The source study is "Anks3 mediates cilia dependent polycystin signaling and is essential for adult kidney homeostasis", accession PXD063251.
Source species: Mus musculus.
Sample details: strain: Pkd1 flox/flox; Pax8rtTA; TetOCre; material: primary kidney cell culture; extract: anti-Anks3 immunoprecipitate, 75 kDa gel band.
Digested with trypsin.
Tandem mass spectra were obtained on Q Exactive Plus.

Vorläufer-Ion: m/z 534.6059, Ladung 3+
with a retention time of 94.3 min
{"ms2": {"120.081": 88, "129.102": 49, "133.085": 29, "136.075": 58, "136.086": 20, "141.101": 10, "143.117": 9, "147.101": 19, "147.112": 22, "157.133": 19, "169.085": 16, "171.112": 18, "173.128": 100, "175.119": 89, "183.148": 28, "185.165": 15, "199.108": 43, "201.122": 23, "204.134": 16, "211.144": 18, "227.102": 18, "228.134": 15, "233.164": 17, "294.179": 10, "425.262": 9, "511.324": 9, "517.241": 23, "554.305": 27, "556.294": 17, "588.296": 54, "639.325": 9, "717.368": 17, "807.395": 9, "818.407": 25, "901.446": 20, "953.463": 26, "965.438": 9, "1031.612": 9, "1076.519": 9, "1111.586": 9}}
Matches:
#1 SLPEPLM[+15.9949]TYELHR [99%]
PTMs: oxidation on M7
Precursor mass error: +2.5 ppm
Bond coverage: 8 of 12
Source protein: Rho GTPase-activating protein 10 (Arhgap10, Q6Y5D8)
Measured neutral mass: 1600.796 Da
Residues whose order the peaks leave open: S1-L2, P3-E4, P5-L6, L11-H12
Ions assigned: 136.075 -> immonium Y | 173.128 -> a2 | 175.119 -> y1 | 201.122 -> b2 | 425.262 -> y3 | 554.305 -> y4 | 556.294 -> y9-CH4SO(2+) | 588.296 -> y9(2+) | 717.368 -> y5 | 818.407 -> y6 | 901.446 -> y7-CH4SO | 965.438 -> y7 | 1111.586 -> y9-CH4SO